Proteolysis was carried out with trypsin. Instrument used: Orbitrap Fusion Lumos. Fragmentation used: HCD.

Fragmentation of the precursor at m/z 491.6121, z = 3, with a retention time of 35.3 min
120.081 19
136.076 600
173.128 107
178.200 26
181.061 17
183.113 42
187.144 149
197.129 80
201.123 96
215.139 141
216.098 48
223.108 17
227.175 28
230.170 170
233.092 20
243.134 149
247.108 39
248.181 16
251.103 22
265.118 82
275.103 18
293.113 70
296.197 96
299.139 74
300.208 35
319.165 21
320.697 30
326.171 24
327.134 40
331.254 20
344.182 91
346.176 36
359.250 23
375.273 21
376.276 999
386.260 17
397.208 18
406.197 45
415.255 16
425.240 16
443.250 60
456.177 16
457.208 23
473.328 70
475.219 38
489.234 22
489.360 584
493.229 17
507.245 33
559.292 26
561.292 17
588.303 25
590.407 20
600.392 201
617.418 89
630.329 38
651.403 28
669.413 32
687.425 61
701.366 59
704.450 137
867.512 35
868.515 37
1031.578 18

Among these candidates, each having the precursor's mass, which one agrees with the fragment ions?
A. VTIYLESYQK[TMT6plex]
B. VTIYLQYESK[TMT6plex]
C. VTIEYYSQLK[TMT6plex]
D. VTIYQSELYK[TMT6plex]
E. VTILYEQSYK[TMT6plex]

Result: C, VTIEYYSQLK[TMT6plex]. Matched b and y ions per candidate: 2 for A, 2 for B, 7 for C, 2 for D and 2 for E.

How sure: almost certain, 99%
Interpreted peaks: 136.076 is imm(Y), 173.128 is a2, 183.113 is b2-H2O, 187.144 is internal-TI-CO, 197.129 is internal-TI-H2O, 201.123 is b2, 215.139 is internal-TI, 216.098 is internal-SQ, 223.108 is internal-YS-CO, 230.170 is cleaved tag, 233.092 is internal-YS-H2O, 243.134 is internal-IE, 251.103 is internal-YS, 265.118 is internal-EY-CO, 275.103 is internal-EY-H2O, 293.113 is internal-EY, 296.197 is b3-H2O, 299.139 is internal-YY-CO, 326.171 is internal-TIE-H2O, 327.134 is internal-YY, 344.182 is internal-TIE, 359.250 is y1-NH3, 376.276 is y1, 406.197 is internal-IEY, 415.255 is a4, 425.240 is b4-H2O, 443.250 is b4, 456.177 is internal-EYY, 489.360 is y2, 507.245 is internal-TIEY, 588.303 is b5-H2O, 600.392 is y3-NH3, 617.418 is y3, 687.425 is y4-NH3, 704.450 is y4, 867.512 is y5, 868.515 is y5 isotope